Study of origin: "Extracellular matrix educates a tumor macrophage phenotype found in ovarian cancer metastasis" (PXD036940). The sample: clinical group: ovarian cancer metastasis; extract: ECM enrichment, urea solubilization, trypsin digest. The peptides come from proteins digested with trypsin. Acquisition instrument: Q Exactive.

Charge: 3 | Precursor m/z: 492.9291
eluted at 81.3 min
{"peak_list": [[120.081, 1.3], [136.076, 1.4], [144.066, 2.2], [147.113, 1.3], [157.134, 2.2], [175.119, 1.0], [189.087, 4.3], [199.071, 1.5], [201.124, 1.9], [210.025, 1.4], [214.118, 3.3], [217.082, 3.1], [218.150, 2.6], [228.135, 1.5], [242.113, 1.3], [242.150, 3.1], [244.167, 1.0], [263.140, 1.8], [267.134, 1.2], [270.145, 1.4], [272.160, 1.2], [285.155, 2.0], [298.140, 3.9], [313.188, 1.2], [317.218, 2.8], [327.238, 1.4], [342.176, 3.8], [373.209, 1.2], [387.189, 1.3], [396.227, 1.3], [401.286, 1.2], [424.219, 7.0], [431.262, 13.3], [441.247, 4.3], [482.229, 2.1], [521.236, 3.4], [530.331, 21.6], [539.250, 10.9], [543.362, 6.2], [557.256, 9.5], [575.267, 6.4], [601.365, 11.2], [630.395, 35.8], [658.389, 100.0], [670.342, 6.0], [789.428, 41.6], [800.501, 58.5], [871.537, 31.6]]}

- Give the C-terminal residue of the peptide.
  Residue: lysine (K).

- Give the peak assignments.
  147.113 y1 | 218.150 y2 | 317.218 y3 | 431.262 y4 | 530.331 y5 | 601.365 y6 | 658.389 y7 | 789.428 y8 | 217.082 b2 | 575.267 b6 | 201.124 y2-NH3 | 199.071 b2-H2O | 298.140 b3-H2O | 557.256 b6-H2O | 670.342 b7-H2O | 189.087 a2 | 214.118 VN internal | 228.135 GAV internal | 272.160 TGL internal | 285.155 AVN internal | 313.188 VNV internal | 342.176 GAVN internal | 373.209 TTGL internal

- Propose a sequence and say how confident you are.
  DTVTTGLMGAVNVAK, probability 0.99

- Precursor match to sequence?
  Against the calculated m/z of 492.9291, the error is +0.1 ppm.

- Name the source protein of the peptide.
  Perilipin-4 (PLIN4, Q96Q06), residues 698 to 712.

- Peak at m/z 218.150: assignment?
  What appears at m/z 218.150 is y2, namely the last 2 residues (AK), charge 1+.

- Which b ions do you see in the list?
  b2 and b6.